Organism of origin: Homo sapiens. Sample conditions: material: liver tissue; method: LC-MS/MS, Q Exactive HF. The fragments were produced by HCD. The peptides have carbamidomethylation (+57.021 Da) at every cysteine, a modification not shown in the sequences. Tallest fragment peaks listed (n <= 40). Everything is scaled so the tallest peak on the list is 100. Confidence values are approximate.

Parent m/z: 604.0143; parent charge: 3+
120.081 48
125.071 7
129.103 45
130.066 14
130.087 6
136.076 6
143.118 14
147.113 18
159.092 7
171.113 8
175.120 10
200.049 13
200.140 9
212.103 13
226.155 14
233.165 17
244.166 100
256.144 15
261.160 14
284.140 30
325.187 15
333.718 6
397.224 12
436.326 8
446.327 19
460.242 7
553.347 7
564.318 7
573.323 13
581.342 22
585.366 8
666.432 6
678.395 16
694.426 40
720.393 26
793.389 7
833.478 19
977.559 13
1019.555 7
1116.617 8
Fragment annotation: y1 at 147.113 | y2 at 244.166 | y4 at 460.242 | y5 at 573.323 | y6 at 720.393 | y7 at 833.478 | y8 at 1019.555 | y9 at 1116.617 | b2 at 171.113 | b6 at 581.342 | b7 at 694.426 | b9 at 977.559 | y1-H2O at 129.103 | y1-NH3 at 130.087 | y2-H2O at 226.155 | b6-NH3 at 564.318 | a2 at 143.118 | a6 at 553.347 | a7 at 666.432 | int(AK) at 200.140 | int(PN) at 212.103 | int(LF-CO) at 233.165 | int(PW-CO) at 256.144 | int(LF) at 261.160 | int(PW) at 284.140 | int(PNI) at 325.187 | int(IPW) at 397.224 | imm(F) at 120.081 | imm(W) at 159.092
Likeliest peptide: IGAKPNIPWLFLTDPK
Conf.: confident, 99%
Theoretical neutral mass: 1809.0189 Da
Precursor error: +1.2 ppm
Protein's organism: Homo sapiens